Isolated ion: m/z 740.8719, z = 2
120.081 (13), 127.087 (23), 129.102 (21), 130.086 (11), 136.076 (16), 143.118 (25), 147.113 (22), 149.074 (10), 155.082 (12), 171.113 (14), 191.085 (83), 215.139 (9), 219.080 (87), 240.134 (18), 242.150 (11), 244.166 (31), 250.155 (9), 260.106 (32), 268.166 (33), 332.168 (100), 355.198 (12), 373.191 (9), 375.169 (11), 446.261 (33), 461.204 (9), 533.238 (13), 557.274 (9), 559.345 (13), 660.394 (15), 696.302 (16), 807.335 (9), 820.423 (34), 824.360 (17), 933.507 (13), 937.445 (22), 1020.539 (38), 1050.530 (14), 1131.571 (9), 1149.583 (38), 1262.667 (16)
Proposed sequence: M[+15.9949]ALESIC[+57.0215]TLLGEK (99%)
PTMs: oxidation on M1 and carbamidomethylation on C7 | Precursor mass error: -1.4 ppm | Intensity explained: 69%
Peak assignments:
m/z 129.102: y1-18
m/z 130.086: y1-17
m/z 143.118: LG-28 internal
m/z 147.113: y1
m/z 155.082: b2-64
m/z 171.113: LG internal
m/z 191.085: a2
m/z 215.139: TL internal
m/z 219.080: b2
m/z 268.166: b3-64
m/z 332.168: b3
m/z 375.169: IC[+57.0215]T internal
m/z 446.261: y4
m/z 461.204: b4
m/z 559.345: y5
m/z 660.394: y6
m/z 820.423: y7
m/z 933.507: y8
m/z 1020.539: y9
m/z 1131.571: y10-18
m/z 1149.583: y10
m/z 1262.667: y11

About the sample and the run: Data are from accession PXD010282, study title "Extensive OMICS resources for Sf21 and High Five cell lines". The study's record names Spodoptera frugiperda and Trichoplusia ni. Sample conditions: strain: Sf21; material: cells; extract: tryptic peptides, high pH reversed-phase prefractionated; method: MaxQuant Andromeda peak list, HCD FTMS. The enzyme used for digestion was trypsin. Note that fragments of known charge are reported as if singly charged.